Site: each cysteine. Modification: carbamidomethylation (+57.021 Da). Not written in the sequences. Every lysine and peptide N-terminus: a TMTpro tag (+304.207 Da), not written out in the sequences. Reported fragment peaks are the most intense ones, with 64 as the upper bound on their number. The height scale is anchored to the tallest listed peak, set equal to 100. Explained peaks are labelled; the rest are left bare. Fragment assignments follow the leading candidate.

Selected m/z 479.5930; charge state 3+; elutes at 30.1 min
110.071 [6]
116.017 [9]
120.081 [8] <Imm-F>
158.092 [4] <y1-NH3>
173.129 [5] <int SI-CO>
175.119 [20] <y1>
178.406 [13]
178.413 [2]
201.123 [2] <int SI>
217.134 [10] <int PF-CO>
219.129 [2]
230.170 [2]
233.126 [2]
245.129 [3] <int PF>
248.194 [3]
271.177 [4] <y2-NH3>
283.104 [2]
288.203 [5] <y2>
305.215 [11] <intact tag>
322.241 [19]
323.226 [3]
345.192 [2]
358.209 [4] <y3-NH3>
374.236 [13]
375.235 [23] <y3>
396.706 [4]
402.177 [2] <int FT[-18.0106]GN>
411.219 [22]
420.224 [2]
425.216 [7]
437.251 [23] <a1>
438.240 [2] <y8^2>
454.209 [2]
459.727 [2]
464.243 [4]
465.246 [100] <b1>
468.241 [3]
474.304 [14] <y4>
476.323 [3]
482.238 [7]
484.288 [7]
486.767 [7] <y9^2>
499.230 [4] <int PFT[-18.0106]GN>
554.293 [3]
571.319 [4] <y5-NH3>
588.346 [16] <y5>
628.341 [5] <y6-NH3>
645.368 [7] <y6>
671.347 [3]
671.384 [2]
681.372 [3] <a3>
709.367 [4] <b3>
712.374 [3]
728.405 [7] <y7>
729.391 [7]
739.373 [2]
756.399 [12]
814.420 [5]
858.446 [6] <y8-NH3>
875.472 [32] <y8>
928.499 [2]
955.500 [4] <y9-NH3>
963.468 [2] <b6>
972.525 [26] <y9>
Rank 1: CPFT[-18.0106]GNVSIR [90%]
Mods: dehydration on T4
Molecular formula: C57[13C]7H102N16[15N]2O17S
Monoisotopic mass: 1435.7567 Da
Error: +0.4 ppm
Matched intensity: 67%
Protein: Small ribosomal subunit protein uS17 (RPS11, P62280)
Residues: 60-69

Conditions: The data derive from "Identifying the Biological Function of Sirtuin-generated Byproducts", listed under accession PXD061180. The sample was sourced from Homo sapiens. The study asks whether O-acetyl-ADP-ribose, a byproduct of sirtuin deacetylation, and related metabolites bind proteins. HCT116 cell lysates were treated with water or each metabolite, heated over a temperature gradient, and the soluble proteome was quantified in one TMTpro multiplex using a proteome integral solubility (PISA) assay. The runs are basic reversed-phase fractions of that single multiplex. Proteolysis was carried out with trypsin. The peptide ions were fragmented by HCD; the mass spectrometer was Orbitrap Fusion Lumos.